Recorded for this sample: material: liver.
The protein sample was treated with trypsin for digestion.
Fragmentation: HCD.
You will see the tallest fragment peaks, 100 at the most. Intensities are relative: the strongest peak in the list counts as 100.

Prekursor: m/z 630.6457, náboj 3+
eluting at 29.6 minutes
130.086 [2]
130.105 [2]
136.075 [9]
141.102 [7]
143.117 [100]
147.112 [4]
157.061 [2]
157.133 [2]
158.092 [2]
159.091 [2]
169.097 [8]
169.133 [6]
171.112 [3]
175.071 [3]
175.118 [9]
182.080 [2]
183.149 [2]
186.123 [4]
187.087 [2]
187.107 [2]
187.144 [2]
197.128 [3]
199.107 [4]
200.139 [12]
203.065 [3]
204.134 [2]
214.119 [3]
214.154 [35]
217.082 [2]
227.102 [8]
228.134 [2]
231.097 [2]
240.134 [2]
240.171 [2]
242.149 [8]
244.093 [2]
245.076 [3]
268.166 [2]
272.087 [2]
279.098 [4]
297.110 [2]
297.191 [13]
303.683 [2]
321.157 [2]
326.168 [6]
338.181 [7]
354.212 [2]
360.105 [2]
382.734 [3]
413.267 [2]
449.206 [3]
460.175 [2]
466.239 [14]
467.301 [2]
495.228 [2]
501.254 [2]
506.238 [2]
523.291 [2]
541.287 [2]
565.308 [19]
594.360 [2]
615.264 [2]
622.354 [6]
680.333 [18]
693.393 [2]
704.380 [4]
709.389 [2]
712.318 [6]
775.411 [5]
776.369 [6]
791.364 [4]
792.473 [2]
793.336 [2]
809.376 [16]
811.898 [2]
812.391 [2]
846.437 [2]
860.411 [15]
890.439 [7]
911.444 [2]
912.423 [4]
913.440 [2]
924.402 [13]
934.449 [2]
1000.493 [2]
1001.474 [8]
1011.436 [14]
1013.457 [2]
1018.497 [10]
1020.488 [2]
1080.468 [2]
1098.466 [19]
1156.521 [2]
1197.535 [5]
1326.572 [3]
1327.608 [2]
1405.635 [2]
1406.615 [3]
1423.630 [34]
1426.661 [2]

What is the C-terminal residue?
R, that is, arginine.

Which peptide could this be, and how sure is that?
[Carbamidomethyl]-LPAKPEVSSDEDVQYR [good]

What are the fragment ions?
143.117 (a1); 1423.630 (y12); 565.308 (y4); 1098.466 (y9); 680.333 (y5); 809.376 (y6); 860.411 (y15++); 466.239 (y3); 1011.436 (y8); 924.402 (y7); 297.191 (int. PAK); 200.139 (int. AK); 136.075 (imm. Y); 175.118 (y1); 227.102 (int. PE); 169.097 (int. PA); 338.181 (y2); 141.102 (int. PA-CO); 622.354 (int. PAKPEV); 712.318 (y12++); 776.369 (y13++); 326.168 (int. PEV); 1197.535 (y10); 791.364 (y6-H2O); 199.107 (int. PE-CO); 203.065 (int. SD); 171.112 (b1); 245.076 (int. DE); 1326.572 (y11); 175.071 (int. SS); 1406.615 (y12-NH3); 217.082 (int. DE-CO); 693.393 (b6); 187.107 (int. VS); 268.166 (b2); 240.171 (a2); 360.105 (int. DED); 228.134 (int. VQ); 467.301 (b4); 321.157 (y2-NH3); 158.092 (y1-NH3); 157.061 (int. SS-H2O); 615.264 (int. PEVSSD)

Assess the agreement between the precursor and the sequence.
Compared with the calculated m/z (630.6462), the error amounts to -0.7 ppm.

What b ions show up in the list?
b1, b2, b4 and b6.

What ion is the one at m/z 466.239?
m/z 466.239 is labelled y3, which refers to the last 3 residues (QYR), charge 1+.